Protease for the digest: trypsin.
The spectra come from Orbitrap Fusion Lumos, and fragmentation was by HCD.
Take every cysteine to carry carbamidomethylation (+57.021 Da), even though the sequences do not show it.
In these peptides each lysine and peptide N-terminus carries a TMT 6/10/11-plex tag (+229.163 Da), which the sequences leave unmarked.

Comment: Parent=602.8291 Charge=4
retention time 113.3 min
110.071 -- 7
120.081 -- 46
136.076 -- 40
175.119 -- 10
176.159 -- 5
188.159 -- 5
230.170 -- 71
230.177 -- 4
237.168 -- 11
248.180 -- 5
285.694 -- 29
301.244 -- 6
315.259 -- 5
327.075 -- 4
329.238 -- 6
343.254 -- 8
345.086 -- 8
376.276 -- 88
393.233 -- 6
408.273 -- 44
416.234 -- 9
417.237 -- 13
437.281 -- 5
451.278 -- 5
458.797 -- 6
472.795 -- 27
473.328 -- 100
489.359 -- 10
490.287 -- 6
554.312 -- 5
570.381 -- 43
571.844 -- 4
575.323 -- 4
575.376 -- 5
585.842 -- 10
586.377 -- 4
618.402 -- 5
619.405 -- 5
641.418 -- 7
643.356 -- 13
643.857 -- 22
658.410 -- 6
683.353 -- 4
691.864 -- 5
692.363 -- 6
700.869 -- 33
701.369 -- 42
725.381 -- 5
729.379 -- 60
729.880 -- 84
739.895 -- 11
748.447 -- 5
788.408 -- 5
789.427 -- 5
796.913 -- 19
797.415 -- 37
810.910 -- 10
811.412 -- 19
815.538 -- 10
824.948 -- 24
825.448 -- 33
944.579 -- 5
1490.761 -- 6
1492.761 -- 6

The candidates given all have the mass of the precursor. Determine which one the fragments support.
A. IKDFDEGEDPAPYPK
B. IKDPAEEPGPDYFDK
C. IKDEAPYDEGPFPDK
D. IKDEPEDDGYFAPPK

IKDEPEDDGYFAPPK, listed as D.

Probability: 99%
Interpreted peaks:
376.276,y1
473.328,y2
237.168,y2++
570.381,y3
285.694,y3++
641.418,y4
343.254,b1
815.538,b3
408.273,b3++
944.579,b4
472.795,b4++
585.842,b6++
643.356,b7++
700.869,b8++
729.379,b9++
810.910,b10++
691.864,b8-H2O++
315.259,a1
120.081,imm. F
136.076,imm. Y
230.170,intact tag
692.363,b8-H2O++ iso1
701.369,b8++ iso1
729.880,b9++ iso1
811.412,b10++ iso1